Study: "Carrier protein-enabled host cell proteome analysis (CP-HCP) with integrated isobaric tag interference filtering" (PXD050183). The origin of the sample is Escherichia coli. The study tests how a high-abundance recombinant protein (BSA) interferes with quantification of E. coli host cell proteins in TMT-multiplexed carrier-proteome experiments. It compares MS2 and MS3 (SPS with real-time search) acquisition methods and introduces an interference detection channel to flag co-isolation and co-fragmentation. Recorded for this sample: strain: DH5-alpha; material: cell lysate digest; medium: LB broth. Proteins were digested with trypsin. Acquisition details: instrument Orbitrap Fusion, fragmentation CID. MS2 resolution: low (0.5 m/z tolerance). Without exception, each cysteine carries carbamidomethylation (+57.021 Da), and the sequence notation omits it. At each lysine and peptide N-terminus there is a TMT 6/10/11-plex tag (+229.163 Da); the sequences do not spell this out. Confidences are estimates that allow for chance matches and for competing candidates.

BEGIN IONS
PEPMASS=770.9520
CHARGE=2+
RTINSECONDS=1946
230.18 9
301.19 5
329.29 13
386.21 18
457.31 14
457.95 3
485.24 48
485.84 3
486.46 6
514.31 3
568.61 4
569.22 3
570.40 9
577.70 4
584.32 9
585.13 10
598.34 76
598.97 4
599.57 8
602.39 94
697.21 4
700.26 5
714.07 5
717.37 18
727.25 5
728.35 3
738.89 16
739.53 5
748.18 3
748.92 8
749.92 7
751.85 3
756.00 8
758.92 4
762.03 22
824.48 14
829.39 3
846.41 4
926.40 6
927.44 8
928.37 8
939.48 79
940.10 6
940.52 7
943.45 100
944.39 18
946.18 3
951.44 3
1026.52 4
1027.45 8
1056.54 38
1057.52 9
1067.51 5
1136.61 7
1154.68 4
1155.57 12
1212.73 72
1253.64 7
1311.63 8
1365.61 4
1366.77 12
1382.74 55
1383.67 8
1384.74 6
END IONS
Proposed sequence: VGVIPEDQSVLR
Reliability: confident, 99%
Modified residues: only the fixed ones | Matched intensity: 74% | Backbone bonds with an ion: 11 of 11 | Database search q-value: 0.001 | Source protein: Septum site-determining protein MinD (minD, P0AEZ5) | Protein's organism: Escherichia coli | Precursor neutral mass: 1539.889 Da | Order taken from the database: none
Peak assignments:
943.45	y8
602.39	y5
939.48	b7
598.34	b4
1212.73	y11
485.24	b3
1056.54	y9
762.03	parent-H2O^2
717.37	y6
944.39	y8+i
386.21	b2
824.48	b6
457.31	a3
329.29	b1
1366.77	b11
1155.57	y10
570.40	a4
584.32	y5-H2O
1057.52	y9+i
1136.61	b9-H2O
1253.64	b10
926.40	y8-NH3
700.26	y6-NH3
301.19	a1
1067.51	b8
846.41	y7
1154.68	b9
829.39	y7-NH3